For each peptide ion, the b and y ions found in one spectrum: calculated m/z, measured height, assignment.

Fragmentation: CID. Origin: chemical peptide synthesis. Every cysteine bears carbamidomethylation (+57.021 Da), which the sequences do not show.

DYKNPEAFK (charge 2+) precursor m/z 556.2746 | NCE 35
261.121	1	b4²⁺
279.098	2	b2
294.181	3	y2
296.160	1	y5²⁺
309.648	1	b5²⁺
353.182	1	y6²⁺
365.218	6	y3
374.169	1	b6²⁺
407.193	3	b3
409.688	1	b7²⁺
417.229	28	y7²⁺
483.222	1	b8²⁺
494.261	1	y4
498.761	100	y8²⁺
521.235	11	b4
591.314	33	y5
618.288	1	b5
705.357	47	y6
747.331	3	b6
818.368	3	b7
833.452	13	y7
965.436	4	b8
996.515	1	y8

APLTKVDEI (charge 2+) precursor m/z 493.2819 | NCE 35
169.097	8	b2
256.166	1	b5²⁺
261.145	10	y2
282.181	5	b3
302.171	1	y5²⁺
363.213	1	b7²⁺
376.171	1	y3
383.229	4	b4
409.237	8	y7²⁺
427.735	13	b8²⁺
457.763	100	y8²⁺
475.240	10	y4
511.324	3	b5
603.335	8	y5
610.392	4	b6
704.383	27	y6
725.419	7	b7
817.467	31	y7
854.462	14	b8
914.519	2	y8

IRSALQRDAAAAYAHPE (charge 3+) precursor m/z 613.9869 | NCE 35
179.116	1	b3²⁺
191.590	1	y3²⁺
227.108	1	y4²⁺
245.113	35	y2
270.192	1	b2
271.176	1	b5²⁺
335.206	1	b6²⁺
344.158	1	y6²⁺
357.224	1	b3
379.677	1	y7²⁺
382.172	2	y3
413.256	2	b7²⁺
415.196	1	y8²⁺
428.262	1	b4
453.209	1	y4
470.770	11	b8²⁺
506.288	1	b9²⁺
508.228	1	y10²⁺
541.346	2	b5
577.325	4	b11²⁺
586.278	1	y11²⁺
616.273	1	y5
650.307	1	y12²⁺
669.404	1	b6
687.310	2	y6
694.376	9	b13²⁺
706.849	1	y13²⁺
729.894	71	b14²⁺
742.368	1	y14²⁺
758.347	1	y7
785.884	6	y15²⁺
798.424	100	b15²⁺
825.505	1	b7
829.384	1	y8
846.950	3	b16²⁺
863.935	1	y16²⁺
900.421	2	y9
940.532	2	b8
1011.569	1	b9
1015.448	1	y10
1082.607	1	b10
1153.644	1	b11
1171.549	1	y11
1224.681	1	b12
1299.608	1	y12
1387.744	1	b13
1458.781	1	b14

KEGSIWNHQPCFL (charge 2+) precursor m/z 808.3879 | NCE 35
258.145	12	b2
279.170	2	y2
315.166	1	b3
401.189	1	y6²⁺
402.198	1	b4
408.206	1	b7²⁺
439.201	4	y3
458.211	1	y7²⁺
476.735	1	b8²⁺
515.282	6	b5
536.254	53	y4
540.765	3	b9²⁺
551.250	1	y8²⁺
589.291	1	b10²⁺
607.792	1	y9²⁺
651.308	3	y10²⁺
664.312	6	y5
669.306	24	b11²⁺
701.362	9	b6
742.841	63	b12²⁺
744.340	7	y12²⁺
801.371	4	y6
815.405	2	b7
915.414	9	y7
952.464	24	b8
1080.522	100	b9
1101.493	12	y8
1177.575	2	b10
1214.578	2	y9
1301.609	1	y10
1337.606	1	b11
1358.631	6	y11
1484.674	1	b12
1487.674	4	y12

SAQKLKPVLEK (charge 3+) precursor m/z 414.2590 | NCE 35
138.581	1	y2²⁺
147.113	11	y1
159.076	24	b2
195.123	1	y3²⁺
208.119	1	b4²⁺
276.155	5	y2
287.135	6	b3
293.184	85	y5²⁺
328.708	14	b6²⁺
357.231	5	y6²⁺
377.235	7	b7²⁺
389.239	21	y3
415.230	1	b4
426.769	2	b8²⁺
477.821	19	y8²⁺
483.311	7	b9²⁺
488.308	14	y4
528.314	31	b5
541.850	48	y9²⁺
547.832	22	b10²⁺
577.369	16	y10²⁺
585.361	100	y5
656.409	18	b6
713.456	3	y6
753.462	1	b7
826.540	4	y7
852.530	1	b8
954.635	1	y8
965.614	1	b9

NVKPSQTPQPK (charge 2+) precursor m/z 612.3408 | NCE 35
214.119	4	b2
244.166	3	y2
263.653	1	b5²⁺
342.214	2	b3
372.224	1	y3
378.206	1	b7²⁺
426.732	1	b8²⁺
439.266	1	b4
441.738	2	y8²⁺
469.277	4	y4
490.762	1	b9²⁺
505.785	47	y9²⁺
526.298	1	b5
539.288	1	b10²⁺
555.319	2	y10²⁺
570.325	3	y5
654.357	1	b6
698.383	1	y6
755.405	2	b7
785.415	2	y7
852.457	1	b8
882.468	100	y8
980.516	6	b9
1010.563	8	y9
1077.569	1	b10
1109.631	1	y10

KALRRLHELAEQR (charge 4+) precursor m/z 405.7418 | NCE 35
152.092	1	y2²⁺
157.113	1	b4³⁺
157.115	1	b3²⁺
175.119	6	y1
200.139	1	b2
209.147	1	b5³⁺
216.614	1	y3²⁺
235.166	1	b4²⁺
252.132	13	y4²⁺
292.528	2	b7³⁺
303.178	71	y2
308.674	8	y5²⁺
313.216	1	b5²⁺
313.223	1	b3
335.542	11	b8³⁺
369.758	1	b6²⁺
373.196	51	y6²⁺
373.237	51	b9³⁺
384.548	2	y9³⁺
432.220	60	y3
438.288	9	b7²⁺
439.930	40	b11³⁺
469.325	1	b4
474.276	7	y11³⁺
482.616	3	b12³⁺
498.267	88	y8²⁺
503.257	100	y4
559.351	13	b9²⁺
576.318	1	y9²⁺
594.870	15	b10²⁺
616.341	8	y5
625.426	1	b5
654.368	1	y10²⁺
659.391	4	b11²⁺
710.910	1	y11²⁺
723.420	1	b12²⁺
738.510	1	b6
745.384	1	y6
746.429	1	y12²⁺
875.569	1	b7
1004.611	1	b8

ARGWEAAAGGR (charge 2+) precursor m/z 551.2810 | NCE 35
175.119	6	y1
216.122	3	y5²⁺
228.146	11	b2
232.140	1	y2
285.167	3	b3
289.162	8	y3
316.162	2	y7²⁺
336.167	2	b6²⁺
360.199	11	y4
409.201	2	y8²⁺
431.236	15	y5
437.712	3	y9²⁺
464.225	4	b10²⁺
471.246	6	b4
502.273	75	y6
515.763	9	y10²⁺
600.289	44	b5
631.316	27	y7
671.326	11	b6
742.363	22	b7
813.400	29	b8
817.395	13	y8
870.422	11	b9
874.417	100	y9
927.443	24	b10

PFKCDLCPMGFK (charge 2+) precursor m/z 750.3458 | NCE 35
245.128	6	b2
294.181	5	y2
351.203	16	y3
370.167	2	y6²⁺
373.223	12	b3
381.186	5	b6²⁺
461.202	1	b7²⁺
482.243	5	y4
484.222	5	y8²⁺
509.728	3	b8²⁺
533.254	13	b4
564.238	6	y9²⁺
575.248	2	b9²⁺
579.296	54	y5
628.285	100	y10²⁺
648.281	32	b5
677.293	21	b11²⁺
701.819	14	y11²⁺
739.327	23	y6
761.365	9	b6
852.411	34	y7
921.396	31	b7
967.438	21	y8
1018.448	3	b8
1127.468	40	y9
1149.489	6	b9
1206.510	1	b10
1255.563	8	y10
1353.579	2	b11